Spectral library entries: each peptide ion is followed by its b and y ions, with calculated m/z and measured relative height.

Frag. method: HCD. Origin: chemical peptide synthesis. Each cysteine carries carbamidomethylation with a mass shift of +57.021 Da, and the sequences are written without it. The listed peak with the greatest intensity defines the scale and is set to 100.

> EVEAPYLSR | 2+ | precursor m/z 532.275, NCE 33
175.119 6 y1
229.118 12 b2
262.151 7 y2
318.179 25 y5^2
353.698 1 y6^2
358.161 6 b3
375.235 9 y3
538.298 12 y4
635.351 100 y5
706.388 29 y6
835.431 50 y7

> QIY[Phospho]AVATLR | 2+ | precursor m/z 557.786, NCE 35
175.119 42 y1
242.150 6 b2
288.203 13 y2
389.251 32 y3
460.288 100 y4
485.180 3 b3
493.757 4 y8^2
559.356 54 y5
630.393 64 y6
873.423 87 y7
986.507 7 y8

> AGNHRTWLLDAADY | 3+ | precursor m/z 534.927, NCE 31
182.081 58 y1
297.108 22 y2
380.168 1 b4
412.202 15 b7^2
468.744 28 b8^2
525.286 17 b9^2
536.269 3 b5
582.799 100 b10^2
618.318 49 b11^2
637.316 3 b6
653.836 10 b12^2
711.350 17 b13^2
823.396 5 b7
936.480 12 b8
1049.564 3 b9
1164.591 4 b10

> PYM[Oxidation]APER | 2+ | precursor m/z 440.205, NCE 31
175.119 37 y1
261.123 47 b2
391.679 13 y6^2
401.214 37 y3
408.159 19 b3
472.251 85 y4
479.196 4 b4
619.287 100 y5
782.350 92 y6

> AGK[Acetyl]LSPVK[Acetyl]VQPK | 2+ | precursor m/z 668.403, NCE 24
244.166 15 y2
299.171 100 b3
372.224 9 y3
412.255 28 b4
419.263 2 y7^2
462.779 2 y8^2
471.293 8 y4
499.287 22 b5
604.374 11 y10^2
632.885 3 y11^2
641.398 5 y5
695.409 2 b7
740.466 1 y6
837.519 59 y7
865.514 2 b8
924.551 67 y8
964.583 4 b9
1037.635 28 y9
1092.641 4 b10

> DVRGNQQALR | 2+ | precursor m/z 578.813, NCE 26
175.119 4 y1
371.204 2 b3
471.765 2 y8^2
521.299 100 y9^2
786.422 3 y7
869.422 1 b8
982.506 4 b9

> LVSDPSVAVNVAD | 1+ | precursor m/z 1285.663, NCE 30
213.160 27 b2
415.219 43 b4
599.304 53 b6
698.372 69 b7
769.409 100 b8
868.477 55 b9
871.452 39 y9
982.520 39 b10
1081.589 44 b11

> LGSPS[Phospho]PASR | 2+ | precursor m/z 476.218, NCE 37
171.113 40 b2
175.119 21 y1
215.624 11 y4^2
258.145 11 b3
262.151 9 y2
347.650 51 y6^2
391.166 5 y7^2
430.241 100 y4
597.239 4 y5
838.345 6 y8

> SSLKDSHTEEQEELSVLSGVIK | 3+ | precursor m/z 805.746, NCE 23
147.113 17 y1
260.197 17 y2
416.287 17 y4
493.233 17 b9^2
503.319 25 y5
531.277 8 b5
557.754 17 b10^2
616.403 42 y6
621.784 42 b11^2
686.305 58 b12^2
715.471 25 y7
750.826 100 b13^2
755.368 17 b7
802.503 92 y8
807.368 100 b14^2
850.884 33 b15^2
900.418 25 b16^2
915.587 42 y9
942.981 17 y17^2
956.960 17 b17^2
1000.495 33 y18^2
1028.987 8 b19^2
1044.630 33 y10
1064.542 17 y19^2
1078.521 25 b20^2
1135.063 17 b21^2
1173.672 25 y11
1301.731 8 y12

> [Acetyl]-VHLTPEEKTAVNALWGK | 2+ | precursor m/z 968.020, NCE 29
147.113 5 y1
204.134 11 y2
279.145 93 b2
390.214 37 y3
392.229 66 b3
493.277 100 b4
503.298 9 y4
574.335 6 y5
590.330 2 b5
688.378 11 y6
716.875 9 b13^2
719.372 4 b6
721.886 4 y13^2
772.409 8 y14^2
773.417 11 b14^2
787.446 6 y7
828.951 4 y15^2
848.415 5 b7
858.483 7 y8
866.457 10 b15^2
894.968 5 b16^2
897.481 39 y16^2
959.531 18 y9
976.510 4 b8
1087.626 6 y10
1148.595 4 b10
1216.668 4 y11
1247.663 7 b11
1345.711 3 y12
1361.706 2 b12
1432.743 6 b13
1442.764 81 y13
1543.812 26 y14
1545.827 10 b14
1656.896 8 y15